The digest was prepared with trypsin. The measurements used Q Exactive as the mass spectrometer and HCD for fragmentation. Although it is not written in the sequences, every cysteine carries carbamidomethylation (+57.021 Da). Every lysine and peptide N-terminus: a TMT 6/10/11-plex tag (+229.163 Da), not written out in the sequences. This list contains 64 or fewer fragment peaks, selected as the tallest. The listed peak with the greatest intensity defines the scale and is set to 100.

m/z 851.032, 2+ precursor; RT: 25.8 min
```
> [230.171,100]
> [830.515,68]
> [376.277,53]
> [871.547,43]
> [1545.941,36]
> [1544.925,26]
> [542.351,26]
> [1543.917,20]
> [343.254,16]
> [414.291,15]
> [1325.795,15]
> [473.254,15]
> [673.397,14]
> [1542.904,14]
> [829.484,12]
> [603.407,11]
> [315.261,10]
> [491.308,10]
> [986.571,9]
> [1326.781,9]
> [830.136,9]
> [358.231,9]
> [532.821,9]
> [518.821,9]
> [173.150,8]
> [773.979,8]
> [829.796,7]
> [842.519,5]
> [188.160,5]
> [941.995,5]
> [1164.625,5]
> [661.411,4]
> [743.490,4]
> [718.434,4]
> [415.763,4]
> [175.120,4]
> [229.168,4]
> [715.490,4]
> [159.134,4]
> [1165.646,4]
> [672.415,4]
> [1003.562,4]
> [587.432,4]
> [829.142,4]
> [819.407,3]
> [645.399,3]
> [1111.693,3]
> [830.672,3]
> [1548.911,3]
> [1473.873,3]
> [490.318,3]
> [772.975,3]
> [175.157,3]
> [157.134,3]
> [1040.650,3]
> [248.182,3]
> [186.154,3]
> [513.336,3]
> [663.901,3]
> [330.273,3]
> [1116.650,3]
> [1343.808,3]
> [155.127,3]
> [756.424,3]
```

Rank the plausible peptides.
{"QKDPLAVDK": "99%"}

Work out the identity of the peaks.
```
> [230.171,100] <cleaved tag>
> [830.515,68] <b3>
> [376.277,53] <y1>
> [871.547,43] <y6>
> [1545.941,36] <unknown>
> [1544.925,26] <unknown>
> [542.351,26] <unknown>
> [1543.917,20] <unknown>
> [343.254,16] <unknown>
> [414.291,15] <unknown>
> [1325.795,15] <b8>
> [473.254,15] <unknown>
> [673.397,14] <unknown>
> [1542.904,14] <unknown>
> [829.484,12] <unknown>
> [603.407,11] <unknown>
> [315.261,10] <unknown>
> [491.308,10] <y2>
> [986.571,9] <y7>
> [1326.781,9] <unknown>
> [830.136,9] <unknown>
> [358.231,9] <b1>
> [532.821,9] <unknown>
> [518.821,9] <unknown>
> [173.150,8] <unknown>
> [773.979,8] <unknown>
> [829.796,7] <unknown>
> [842.519,5] <parent-NH3^2+>
> [188.160,5] <unknown>
> [941.995,5] <unknown>
> [1164.625,5] <unknown>
> [661.411,4] <y4>
> [743.490,4] <unknown>
> [718.434,4] <unknown>
> [415.763,4] <unknown>
> [175.120,4] <unknown>
> [229.168,4] <unknown>
> [715.490,4] <b2>
> [159.134,4] <unknown>
> [1165.646,4] <unknown>
> [672.415,4] <y8^2+>
> [1003.562,4] <unknown>
> [587.432,4] <unknown>
> [829.142,4] <unknown>
> [819.407,3] <unknown>
> [645.399,3] <unknown>
> [1111.693,3] <b6>
> [830.672,3] <unknown>
> [1548.911,3] <unknown>
> [1473.873,3] <unknown>
> [490.318,3] <unknown>
> [772.975,3] <unknown>
> [175.157,3] <unknown>
> [157.134,3] <unknown>
> [1040.650,3] <b5>
> [248.182,3] <unknown>
> [186.154,3] <unknown>
> [513.336,3] <unknown>
> [663.901,3] <y8-NH3^2+>
> [330.273,3] <unknown>
> [1116.650,3] <unknown>
> [1343.808,3] <unknown>
> [155.127,3] <unknown>
> [756.424,3] <unknown>
```

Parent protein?
Protein S100-A10 (S100A10, P60903), residues 46 to 54.

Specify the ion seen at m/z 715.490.
m/z 715.490 is assigned as b2, that is, the first 2 residues (QK), charge 1+.

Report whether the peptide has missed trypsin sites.
Number missed: 1, directly after K2.